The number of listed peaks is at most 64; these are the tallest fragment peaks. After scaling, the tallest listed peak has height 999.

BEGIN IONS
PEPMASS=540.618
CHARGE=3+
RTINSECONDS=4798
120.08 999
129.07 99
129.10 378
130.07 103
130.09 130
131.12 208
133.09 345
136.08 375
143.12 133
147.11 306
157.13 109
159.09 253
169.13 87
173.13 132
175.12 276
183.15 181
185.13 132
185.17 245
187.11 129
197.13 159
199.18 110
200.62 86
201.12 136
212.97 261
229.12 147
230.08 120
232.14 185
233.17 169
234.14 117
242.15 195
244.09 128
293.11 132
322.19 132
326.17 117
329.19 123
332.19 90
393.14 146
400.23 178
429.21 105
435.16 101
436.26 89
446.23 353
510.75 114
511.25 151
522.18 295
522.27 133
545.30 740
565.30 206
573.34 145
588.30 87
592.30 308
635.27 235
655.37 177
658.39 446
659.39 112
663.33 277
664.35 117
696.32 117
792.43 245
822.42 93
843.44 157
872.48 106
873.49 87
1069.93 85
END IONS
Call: NDYELIDVLVNNAK (90%)
Mods: none
Molecular formula: C71H114N18O25
Cleavages seen: 10 of 13
From protein: Superkiller complex protein 3 (SKIC3, A0A3Q1M8Y4)
Position in protein: 1742-1755
Taxon: Bos taurus
Ions assigned: [(129.10, "y(1)-H2O"), (130.09, "y(1)-NH3"), (136.08, "imm Y"), (147.11, "y(1)"), (201.12, "y(2)-NH3"), (230.08, "b(2)"), (332.19, "y(3)"), (393.14, "b(3)"), (429.21, "y(4)-NH3"), (446.23, "y(4)"), (522.18, "b(4)"), (545.30, "y(5)"), (635.27, "b(5)"), (658.39, "y(6)"), (872.48, "y(8)")]
Looks chimeric with: KADIGVAMGIAGSDVSK/3 at m/z 540.29, with y(2) 234.14, y(6) 592.30, b(7) 655.37, y(7) 663.33, b(9) 843.44

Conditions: The sample was obtained from Bos taurus. Recorded for this sample: strain: German Holstein; material: kidney cortex and medulla; medium: total mixed ration, 15% crude protein. Enzymatic digestion was performed using trypsin. MS/MS acquired on Q Exactive HF.